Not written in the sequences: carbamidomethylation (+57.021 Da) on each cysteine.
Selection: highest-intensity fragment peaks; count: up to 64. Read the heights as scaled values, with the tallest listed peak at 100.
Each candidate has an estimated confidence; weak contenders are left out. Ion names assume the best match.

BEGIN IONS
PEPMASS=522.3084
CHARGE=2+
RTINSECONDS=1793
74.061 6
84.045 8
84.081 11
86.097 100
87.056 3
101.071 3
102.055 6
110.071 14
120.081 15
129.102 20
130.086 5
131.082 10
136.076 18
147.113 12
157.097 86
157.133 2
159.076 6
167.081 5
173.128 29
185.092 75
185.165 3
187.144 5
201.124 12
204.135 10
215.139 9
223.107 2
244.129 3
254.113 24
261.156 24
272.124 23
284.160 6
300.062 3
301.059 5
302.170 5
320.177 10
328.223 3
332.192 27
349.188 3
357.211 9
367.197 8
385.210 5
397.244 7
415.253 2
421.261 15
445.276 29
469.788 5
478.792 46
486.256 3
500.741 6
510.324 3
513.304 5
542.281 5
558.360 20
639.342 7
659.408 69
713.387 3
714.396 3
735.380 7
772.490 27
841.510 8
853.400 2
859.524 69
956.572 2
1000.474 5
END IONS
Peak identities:
y1 +K 147.11
y2 +G 204.14
y3 +G 261.16
y4 +A 332.19
y5 +L 445.28
y6 +I 558.36
y7 +T 659.41
y8 +L 772.49
y9 +S 859.52
y10 +P 956.57
y10^2 478.79
b2 +SP 185.09
b3 +S 272.12
b4 +L 385.21
b5 +T 486.26
y1-18 129.10
y1-17 130.09
y9-18 841.51
y9-18^2 421.26
y10-18^2 469.79
b2-18 167.08
b3-18 254.11
b4-18 367.20
a2 157.10
a3 244.13
a4 357.21
parent-18^2 513.30
internal-SL-28 173.13
internal-LT-28 187.14
internal-SL 201.12
internal-LT 215.14
internal-SLT-18 284.16
internal-SLT 302.17
internal-LTI 328.22
internal-SLTI 415.25
immonium T 74.06
immonium K-17 84.08
immonium L/I 86.10
Match: SPSLTILAGGK (99%)
Mods: none
Monoisotopic mass: 1042.6023 Da
Mass error: -0.0 ppm
Bond coverage: 10 of 10
Protein match: Delta-1-pyrroline-5-carboxylate dehydrogenase, mitochondrial (ALDH4A1, P30038)
Protein positions: 410-420
Taxon: Homo sapiens
Observed mass: 1042.602 Da

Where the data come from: Origin (species): Homo sapiens. Conditions of this sample: run type: fraction series; strain: Hep3B; material: cells; health: hepatocellular carcinoma; method: Q Exactive, data-dependent LC-MS/MS; fraction: fraction 12. Note that fragmentation was by HCD.